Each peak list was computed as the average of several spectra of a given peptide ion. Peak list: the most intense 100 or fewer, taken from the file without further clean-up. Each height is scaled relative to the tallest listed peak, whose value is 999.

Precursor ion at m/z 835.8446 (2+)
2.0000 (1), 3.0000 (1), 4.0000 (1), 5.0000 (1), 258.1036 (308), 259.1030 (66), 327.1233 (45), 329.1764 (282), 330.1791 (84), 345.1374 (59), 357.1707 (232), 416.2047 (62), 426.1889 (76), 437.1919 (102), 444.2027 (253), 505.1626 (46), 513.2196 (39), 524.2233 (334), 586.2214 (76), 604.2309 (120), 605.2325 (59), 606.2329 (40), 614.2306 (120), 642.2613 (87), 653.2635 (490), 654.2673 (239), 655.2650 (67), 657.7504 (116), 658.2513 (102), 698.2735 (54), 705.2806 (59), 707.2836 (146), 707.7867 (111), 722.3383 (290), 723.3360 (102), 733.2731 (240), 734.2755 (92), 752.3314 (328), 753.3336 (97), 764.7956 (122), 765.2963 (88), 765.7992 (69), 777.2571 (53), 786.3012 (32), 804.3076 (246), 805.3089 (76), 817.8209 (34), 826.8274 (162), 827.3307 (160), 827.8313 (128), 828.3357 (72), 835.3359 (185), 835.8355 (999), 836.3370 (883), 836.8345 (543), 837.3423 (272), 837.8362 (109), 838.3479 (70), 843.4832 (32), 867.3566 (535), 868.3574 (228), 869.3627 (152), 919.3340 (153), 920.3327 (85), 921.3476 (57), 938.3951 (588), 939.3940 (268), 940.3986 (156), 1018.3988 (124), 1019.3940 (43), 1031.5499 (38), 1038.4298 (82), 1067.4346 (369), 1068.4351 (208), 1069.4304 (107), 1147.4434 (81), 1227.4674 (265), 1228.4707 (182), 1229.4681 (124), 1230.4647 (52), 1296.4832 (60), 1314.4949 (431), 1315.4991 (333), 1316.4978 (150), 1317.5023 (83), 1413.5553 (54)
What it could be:
1) AADVSC[Carbamidomethyl]EADVESMMR (0.99)
Elemental formula: C64H107N19O27S3; Calculated monoisotopic mass: 1669.6746 Da; Intensity explained: 91%; Order not fixed by the main ion series: M13-R15
Matched peaks: 258.1036 b3 | 259.1030 b3+i | 329.1764 a4 | 330.1791 a4+i | 357.1707 b4 | 416.2047 a5 | 426.1889 b5-H2O | 437.1919 y3 | 444.2027 b5 | 524.2233 y4 | 586.2214 b6-H2O | 604.2309 b6 | 605.2325 b6+i | 606.2329 b6+2i | 614.2306 y10^2 | 653.2635 y5 | 654.2673 y5+i | 655.2650 y5+2i | 657.7504 y11^2 | 658.2513 y11^2+i | 698.2735 y12-H2O^2 | 705.2806 a7 | 707.2836 y12^2 | 707.7867 y12^2+i | 733.2731 b7 | 734.2755 b7+i | 752.3314 y6 | 753.3336 y6+i | 764.7956 y13^2 | 765.2963 y13^2+i | 765.7992 y13^2+2i | 786.3012 b8-H2O | 804.3076 b8 | 805.3089 b8+i | 826.8274 prec-H2O^2 | 827.3307 prec-H2O^2+i | 827.8313 prec-H2O^2+2i | 828.3357 prec-H2O^2+3i | 835.8355 prec^2 | 836.3370 prec^2+i | 836.8345 prec^2+2i | 837.3423 prec^2+3i | 867.3566 y7 | 868.3574 y7+i | 869.3627 y7+2i | 919.3340 b9 | 920.3327 b9+i | 921.3476 b9+2i | 938.3951 y8 | 939.3940 y8+i | 940.3986 y8+2i | 1018.3988 b10 | 1019.3940 b10+i | 1067.4346 y9 | 1068.4351 y9+i | 1069.4304 y9+2i | 1147.4434 b11 | 1227.4674 y10 | 1228.4707 y10+i | 1229.4681 y10+2i | 1230.4647 y10+3i | 1296.4832 y11-H2O | 1314.4949 y11 | 1315.4991 y11+i | 1316.4978 y11+2i | 1317.5023 y11+3i | 1413.5553 y12

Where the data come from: This sample is of Zea mays origin. The technique used to fragment the peptides was CID.